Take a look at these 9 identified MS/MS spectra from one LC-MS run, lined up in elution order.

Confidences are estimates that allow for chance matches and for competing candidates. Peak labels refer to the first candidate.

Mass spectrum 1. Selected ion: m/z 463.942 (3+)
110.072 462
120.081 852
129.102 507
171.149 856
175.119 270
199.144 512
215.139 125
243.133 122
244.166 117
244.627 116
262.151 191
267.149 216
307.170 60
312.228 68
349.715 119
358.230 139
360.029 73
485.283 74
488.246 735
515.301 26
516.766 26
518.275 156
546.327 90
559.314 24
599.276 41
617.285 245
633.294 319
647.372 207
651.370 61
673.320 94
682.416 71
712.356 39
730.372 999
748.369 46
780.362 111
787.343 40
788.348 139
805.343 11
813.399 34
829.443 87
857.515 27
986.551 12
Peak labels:
120.08 F immonium
129.10 y1-H2O
307.17 b5-NH3++
515.30 b4-H2O
546.33 y5
647.37 y6
857.52 y8
986.55 y9
Best hit: KFKEPITSALQK (prob. 90%)
Probably co-isolated: VVLEPESR (2+, m/z 464.76): y1 175.12, b2 199.14, y2 262.15, b3 312.23, y4 488.25, y5 617.29, y6 730.37, y7 829.44

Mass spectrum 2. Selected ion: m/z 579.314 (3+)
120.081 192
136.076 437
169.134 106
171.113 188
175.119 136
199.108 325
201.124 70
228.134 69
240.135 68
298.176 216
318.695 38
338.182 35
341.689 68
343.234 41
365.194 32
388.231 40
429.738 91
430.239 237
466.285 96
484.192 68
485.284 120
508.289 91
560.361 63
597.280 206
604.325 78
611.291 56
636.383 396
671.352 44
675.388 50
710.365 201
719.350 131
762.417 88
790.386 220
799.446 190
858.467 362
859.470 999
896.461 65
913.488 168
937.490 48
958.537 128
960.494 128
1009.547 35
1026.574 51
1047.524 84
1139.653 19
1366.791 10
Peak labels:
136.08 Y immonium
318.70 y5++
365.19 HNL internal
484.19 b4
597.28 b5
636.38 y5
675.39 y11-NH3++
710.37 b6
799.45 y6
896.46 y7-NH3
913.49 y7
937.49 b8
1009.55 y8-NH3
1026.57 y8
1139.65 y9
1366.79 y11
Best hit: MTHNLLLNYGLYRK (prob. 99%)

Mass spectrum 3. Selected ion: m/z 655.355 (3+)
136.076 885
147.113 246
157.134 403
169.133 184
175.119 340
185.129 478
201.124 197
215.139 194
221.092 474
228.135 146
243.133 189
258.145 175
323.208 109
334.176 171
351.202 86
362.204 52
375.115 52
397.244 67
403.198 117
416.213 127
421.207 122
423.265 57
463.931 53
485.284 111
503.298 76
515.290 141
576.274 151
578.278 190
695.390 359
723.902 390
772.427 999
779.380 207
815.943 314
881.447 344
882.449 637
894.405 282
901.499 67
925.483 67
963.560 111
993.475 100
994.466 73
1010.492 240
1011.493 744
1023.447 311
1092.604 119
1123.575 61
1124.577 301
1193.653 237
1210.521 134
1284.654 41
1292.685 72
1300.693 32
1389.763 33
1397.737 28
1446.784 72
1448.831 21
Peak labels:
136.08 Y immonium
147.11 y1
221.09 b2
258.15 GLS internal
334.18 b3
351.20 PGPV internal
403.20 b4-H2O
421.21 b4
423.27 y3
695.39 y12++
723.90 y13++
772.43 y14++
815.94 y15++
963.56 y8
1092.60 y9
1193.65 y10
1389.76 y12
1446.78 y13
Best hit: YGLSPGPVTESTRPVYLK (prob. 99%)

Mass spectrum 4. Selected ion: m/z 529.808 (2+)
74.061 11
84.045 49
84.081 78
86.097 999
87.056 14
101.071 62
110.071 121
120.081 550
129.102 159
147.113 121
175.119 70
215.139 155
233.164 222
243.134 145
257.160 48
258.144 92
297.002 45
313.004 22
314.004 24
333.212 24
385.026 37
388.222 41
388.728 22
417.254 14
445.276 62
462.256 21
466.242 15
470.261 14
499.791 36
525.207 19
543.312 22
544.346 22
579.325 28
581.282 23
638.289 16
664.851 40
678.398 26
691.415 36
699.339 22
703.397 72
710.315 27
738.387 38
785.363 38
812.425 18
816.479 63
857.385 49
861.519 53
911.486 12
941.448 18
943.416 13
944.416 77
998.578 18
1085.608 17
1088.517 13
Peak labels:
84.05 E-H2O immonium
84.08 K-NH3 immonium
86.10 L/I immonium
129.10 y1-H2O
147.11 y1
215.14 a2
243.13 b2
333.21 y3
462.26 y4
703.40 y7
816.48 y8
Best hit: LEIGALEVSK (prob. 99%)
Probably co-isolated: LFNESHGIFVGLQK (3+, m/z 530.29): y4 445.28, y5 544.35, y6 691.42, y8 861.52, y9 998.58, y10 1085.61

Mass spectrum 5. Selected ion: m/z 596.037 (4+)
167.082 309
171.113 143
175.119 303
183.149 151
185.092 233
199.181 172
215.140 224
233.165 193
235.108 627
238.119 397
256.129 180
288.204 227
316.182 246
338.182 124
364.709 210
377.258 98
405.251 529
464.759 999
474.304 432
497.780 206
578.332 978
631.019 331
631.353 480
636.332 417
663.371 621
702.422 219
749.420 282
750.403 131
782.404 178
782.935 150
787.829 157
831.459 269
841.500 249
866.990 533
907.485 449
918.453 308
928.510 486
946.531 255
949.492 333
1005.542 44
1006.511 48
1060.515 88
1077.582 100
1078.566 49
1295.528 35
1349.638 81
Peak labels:
175.12 y1
288.20 y2
474.30 y4
782.40 y15++
787.83 b15++
1295.53 b12
Best hit: DRGWESSSFAGDHAAYAVSVIR (prob. 90%)

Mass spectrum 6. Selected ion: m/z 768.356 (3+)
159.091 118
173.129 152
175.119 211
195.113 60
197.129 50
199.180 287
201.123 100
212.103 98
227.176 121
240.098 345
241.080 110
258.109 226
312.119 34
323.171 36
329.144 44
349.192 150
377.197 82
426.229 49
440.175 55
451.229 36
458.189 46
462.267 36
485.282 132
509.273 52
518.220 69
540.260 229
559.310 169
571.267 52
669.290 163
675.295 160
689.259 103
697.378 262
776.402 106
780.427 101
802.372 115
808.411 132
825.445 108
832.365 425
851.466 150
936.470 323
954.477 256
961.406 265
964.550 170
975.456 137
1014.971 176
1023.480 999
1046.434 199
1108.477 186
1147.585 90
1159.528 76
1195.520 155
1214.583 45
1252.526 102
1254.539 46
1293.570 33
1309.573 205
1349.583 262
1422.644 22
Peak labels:
175.12 y1
195.11 PP internal
240.10 b2-H2O
241.08 b2-NH3
258.11 b2
323.17 QPP internal
377.20 y3
518.22 PGSFE internal
540.26 y4
675.30 y11++
697.38 PPRFAQ internal
808.41 b7-H2O
832.37 y6
936.47 b8-H2O
954.48 b8
961.41 y7
1014.97 y17-NH3++
1023.48 y17++
1108.48 y8
1252.53 y10
1349.58 y11
Best hit: EQPPRFAQPGSFEYEYAMR (prob. 99%)

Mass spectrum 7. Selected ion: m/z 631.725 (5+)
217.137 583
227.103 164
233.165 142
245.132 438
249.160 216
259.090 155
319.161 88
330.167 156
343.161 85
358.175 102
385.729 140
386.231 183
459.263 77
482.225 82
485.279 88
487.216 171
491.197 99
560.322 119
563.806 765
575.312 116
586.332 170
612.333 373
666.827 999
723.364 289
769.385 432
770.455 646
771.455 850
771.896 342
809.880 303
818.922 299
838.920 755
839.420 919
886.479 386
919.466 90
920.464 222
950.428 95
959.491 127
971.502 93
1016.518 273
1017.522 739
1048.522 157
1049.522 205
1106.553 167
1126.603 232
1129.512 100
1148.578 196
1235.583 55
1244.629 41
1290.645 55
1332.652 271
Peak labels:
233.17 a2
319.16 y3
358.18 PPY internal
482.23 y4
487.22 PPYE internal
563.81 b10++
612.33 b11++
666.83 y11++
723.36 y12++
771.90 y13++
1016.52 b18-NH3++
1106.55 y9
1126.60 b10
1235.58 y10
1332.65 y11
Best hit: FLEHKGPVFAPPYEPLPESVKFYYDGK (prob. 90%)

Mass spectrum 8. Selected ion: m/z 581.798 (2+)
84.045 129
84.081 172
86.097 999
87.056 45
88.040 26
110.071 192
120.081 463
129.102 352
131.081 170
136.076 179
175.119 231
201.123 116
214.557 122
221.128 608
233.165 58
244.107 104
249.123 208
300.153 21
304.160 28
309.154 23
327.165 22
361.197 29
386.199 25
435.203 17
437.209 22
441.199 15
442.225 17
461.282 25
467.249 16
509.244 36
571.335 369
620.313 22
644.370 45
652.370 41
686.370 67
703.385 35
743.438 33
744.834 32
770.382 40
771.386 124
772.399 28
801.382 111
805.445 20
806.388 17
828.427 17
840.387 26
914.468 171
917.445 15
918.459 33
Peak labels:
86.10 L/I immonium
88.04 D immonium
120.08 F immonium
175.12 y1
221.13 a2
249.12 b2
361.20 y2
441.20 LDDP internal
571.34 y4
801.38 y6
914.47 y7
Best hit: TFLDDPIWR (prob. 99%)

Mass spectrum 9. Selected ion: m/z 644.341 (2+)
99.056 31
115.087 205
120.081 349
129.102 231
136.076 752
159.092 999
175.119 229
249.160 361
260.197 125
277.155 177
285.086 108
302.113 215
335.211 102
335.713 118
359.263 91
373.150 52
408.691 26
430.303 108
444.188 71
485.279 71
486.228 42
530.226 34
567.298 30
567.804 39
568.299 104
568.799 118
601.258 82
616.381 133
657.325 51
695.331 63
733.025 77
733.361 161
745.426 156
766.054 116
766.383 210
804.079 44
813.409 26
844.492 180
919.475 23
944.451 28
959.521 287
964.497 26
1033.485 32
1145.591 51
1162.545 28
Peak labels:
115.09 a2
129.10 y1-H2O
159.09 W immonium
260.20 y2
359.26 y3
373.15 AWD internal
430.30 y4
444.19 b4
530.23 WDVE internal
616.38 y5
745.43 y6
844.49 y7
959.52 y8
1145.59 y9
Best hit: AAWDVEWAVLK (prob. 99%)

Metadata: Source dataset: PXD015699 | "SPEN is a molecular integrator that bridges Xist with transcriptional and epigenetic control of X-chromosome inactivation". The analysed material came from Mus musculus. Recorded for this sample: material: nuclear extract; extract: GFP-trap immunoprecipitate. Digest: trypsin. Fragmentation: HCD; instrument: Q Exactive HF-X.